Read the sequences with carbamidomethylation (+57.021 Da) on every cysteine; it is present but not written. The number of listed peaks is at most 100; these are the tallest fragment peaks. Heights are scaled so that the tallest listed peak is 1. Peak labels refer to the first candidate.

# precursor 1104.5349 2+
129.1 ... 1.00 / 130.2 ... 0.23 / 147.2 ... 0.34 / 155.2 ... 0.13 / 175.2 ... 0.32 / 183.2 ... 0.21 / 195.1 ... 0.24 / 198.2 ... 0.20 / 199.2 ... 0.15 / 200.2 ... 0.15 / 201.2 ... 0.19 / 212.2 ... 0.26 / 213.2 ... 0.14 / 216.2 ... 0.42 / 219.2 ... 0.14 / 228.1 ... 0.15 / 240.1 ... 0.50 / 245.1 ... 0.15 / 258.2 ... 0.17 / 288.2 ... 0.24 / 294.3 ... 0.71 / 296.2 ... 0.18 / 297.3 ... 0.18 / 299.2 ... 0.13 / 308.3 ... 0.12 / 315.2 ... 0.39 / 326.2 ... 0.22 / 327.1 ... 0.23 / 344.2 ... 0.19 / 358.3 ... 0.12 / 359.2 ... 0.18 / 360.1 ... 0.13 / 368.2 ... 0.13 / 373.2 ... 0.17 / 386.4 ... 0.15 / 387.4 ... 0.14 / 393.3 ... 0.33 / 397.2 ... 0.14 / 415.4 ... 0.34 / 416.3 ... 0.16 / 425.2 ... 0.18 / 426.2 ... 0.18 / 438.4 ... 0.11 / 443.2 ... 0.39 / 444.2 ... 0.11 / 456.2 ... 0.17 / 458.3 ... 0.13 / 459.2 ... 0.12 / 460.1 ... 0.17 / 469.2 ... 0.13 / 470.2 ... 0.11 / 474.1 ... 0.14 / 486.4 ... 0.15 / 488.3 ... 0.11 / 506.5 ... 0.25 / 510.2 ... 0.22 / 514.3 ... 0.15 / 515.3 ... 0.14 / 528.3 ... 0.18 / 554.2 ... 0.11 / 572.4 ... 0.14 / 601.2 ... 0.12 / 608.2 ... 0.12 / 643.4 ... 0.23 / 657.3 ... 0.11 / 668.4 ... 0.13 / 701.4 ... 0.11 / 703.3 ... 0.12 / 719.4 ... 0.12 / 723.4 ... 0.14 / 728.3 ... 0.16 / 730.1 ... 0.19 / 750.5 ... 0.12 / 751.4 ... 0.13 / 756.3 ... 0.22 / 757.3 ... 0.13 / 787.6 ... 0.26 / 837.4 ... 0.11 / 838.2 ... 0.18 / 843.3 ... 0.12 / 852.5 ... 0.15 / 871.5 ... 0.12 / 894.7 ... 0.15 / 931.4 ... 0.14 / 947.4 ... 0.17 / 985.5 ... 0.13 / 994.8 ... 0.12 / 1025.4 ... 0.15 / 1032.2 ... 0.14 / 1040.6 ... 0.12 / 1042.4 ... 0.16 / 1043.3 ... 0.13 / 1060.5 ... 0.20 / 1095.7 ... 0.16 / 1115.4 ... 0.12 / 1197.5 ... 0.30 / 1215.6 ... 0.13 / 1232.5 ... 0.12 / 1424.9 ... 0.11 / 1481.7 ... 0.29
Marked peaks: y1 (147.2), y2 (294.3), y3 (393.3), y4 (506.5), y6 (750.5), y18(2+) (1040.6), b2 (216.2), b3 (344.2), b4 (443.2), b5 (514.3), b6 (643.4), b7 (756.3), b9 (985.5), b11 (1215.6), y1-H2O (129.1), y4-H2O (488.3), b2-H2O (198.2), b3-H2O (326.2), b3-NH3 (327.1), b4-H2O (425.2), b4-NH3 (426.2), b8-H2O (852.5), b11-H2O (1197.5), a4 (415.4), a5 (486.4), precursor-H2O(2+) (1095.7), b4+i (444.2), b7+i (757.3)
Top candidate: KSQVAELNDDDKDDEIVFK (secure, 99%)
Elemental formula: C94H150N24O37; Explained intensity: 38%; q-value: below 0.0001; Source protein: MKI67 FHA domain-interacting nucleolar phosphoprotein (NIFK, Q9BYG3); Location: 246-264; Neutral mass: 2207.055 Da

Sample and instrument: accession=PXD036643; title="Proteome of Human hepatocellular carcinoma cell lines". The sample analysed here came from Homo sapiens. Sample conditions: run type: fraction series; strain: HCCLM3; material: cultured cells; health: hepatocellular carcinoma; medium: DMEM with 10% fetal bovine serum; extract: whole-cell lysate tryptic peptides, high-pH reversed-phase fractionated; fraction: 1. Peptides were produced with trypsin as the protease. For these measurements the instrument was Q Exactive HF and fragmentation was done by HCD. Fragment masses are of low resolution, good to about 0.5 m/z.